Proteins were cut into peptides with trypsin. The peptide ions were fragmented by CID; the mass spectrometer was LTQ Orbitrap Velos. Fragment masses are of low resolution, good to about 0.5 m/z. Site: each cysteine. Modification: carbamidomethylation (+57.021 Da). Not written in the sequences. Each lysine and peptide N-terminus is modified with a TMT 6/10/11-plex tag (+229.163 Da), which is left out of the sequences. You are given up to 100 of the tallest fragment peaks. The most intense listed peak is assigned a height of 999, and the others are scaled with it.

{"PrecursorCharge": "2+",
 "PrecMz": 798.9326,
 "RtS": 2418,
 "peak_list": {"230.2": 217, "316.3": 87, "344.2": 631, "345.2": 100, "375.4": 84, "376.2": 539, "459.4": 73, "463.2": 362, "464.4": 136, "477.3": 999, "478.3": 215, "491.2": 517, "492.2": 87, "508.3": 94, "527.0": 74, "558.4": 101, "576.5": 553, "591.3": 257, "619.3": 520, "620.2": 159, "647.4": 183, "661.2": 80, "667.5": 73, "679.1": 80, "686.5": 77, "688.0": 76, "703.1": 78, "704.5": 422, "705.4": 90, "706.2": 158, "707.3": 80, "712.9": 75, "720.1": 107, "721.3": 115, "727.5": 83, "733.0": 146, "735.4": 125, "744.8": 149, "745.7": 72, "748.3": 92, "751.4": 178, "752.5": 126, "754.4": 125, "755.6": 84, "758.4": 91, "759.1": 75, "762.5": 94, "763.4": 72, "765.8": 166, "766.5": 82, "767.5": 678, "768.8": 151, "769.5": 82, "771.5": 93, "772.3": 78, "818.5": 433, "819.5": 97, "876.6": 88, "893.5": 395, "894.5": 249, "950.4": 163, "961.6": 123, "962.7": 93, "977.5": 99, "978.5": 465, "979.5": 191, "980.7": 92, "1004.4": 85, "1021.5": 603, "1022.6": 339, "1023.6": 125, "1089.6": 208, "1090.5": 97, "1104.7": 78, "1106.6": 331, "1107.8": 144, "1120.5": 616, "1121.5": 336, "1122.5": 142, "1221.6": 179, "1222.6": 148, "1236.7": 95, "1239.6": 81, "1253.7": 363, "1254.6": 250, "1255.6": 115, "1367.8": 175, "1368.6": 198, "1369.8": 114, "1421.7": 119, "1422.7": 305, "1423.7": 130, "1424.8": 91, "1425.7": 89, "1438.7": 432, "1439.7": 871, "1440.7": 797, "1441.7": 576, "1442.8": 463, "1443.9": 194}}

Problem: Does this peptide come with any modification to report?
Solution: No reportable modification.

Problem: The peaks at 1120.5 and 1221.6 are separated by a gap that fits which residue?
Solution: The residue matching the gap of 101.1 is threonine (T), residue mass 101.0.

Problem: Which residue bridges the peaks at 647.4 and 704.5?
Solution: Delta = 57.1; match: glycine (G) (residue mass 57.0).

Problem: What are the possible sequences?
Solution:
1. NFQCNGAVTK [firm, 99%]

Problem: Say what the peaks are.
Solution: 376.2: y_1, 477.3: y_2, 576.5: y_3, 647.4: y_4, 704.5: y_5, 818.5: y_6, 978.5: y_7, 1106.6: y_8, 1253.7: y_9, 344.2: b_1, 491.2: b_2, 619.3: b_3, 893.5: b_5, 950.4: b_6, 1021.5: b_7, 1120.5: b_8, 1221.6: b_9, 459.4: y_2-H2O, 558.4: y_3-H2O, 686.5: y_5-H2O, 1089.6: y_8-NH3, 1236.7: y_9-NH3, 1004.4: b_7-NH3, 316.3: a_1, 463.2: a_2, 591.3: a_3, 751.4: a_4, 478.3: y_2+i, 492.2: b_2+i, 620.2: b_3+i, 705.4: y_5+i, 819.5: y_6+i, 894.5: b_5+i, 979.5: y_7+i, 1022.6: b_7+i, 1090.5: y_8-NH3+i, 1107.8: y_8+i, 1121.5: b_8+i, 1222.6: b_9+i, 1254.6: y_9+i

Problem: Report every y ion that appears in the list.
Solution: y1, y2, y3, y4, y5, y6, y7, y8 and y9.

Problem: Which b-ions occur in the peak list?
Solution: b1, b2, b3, b5, b6, b7, b8 and b9.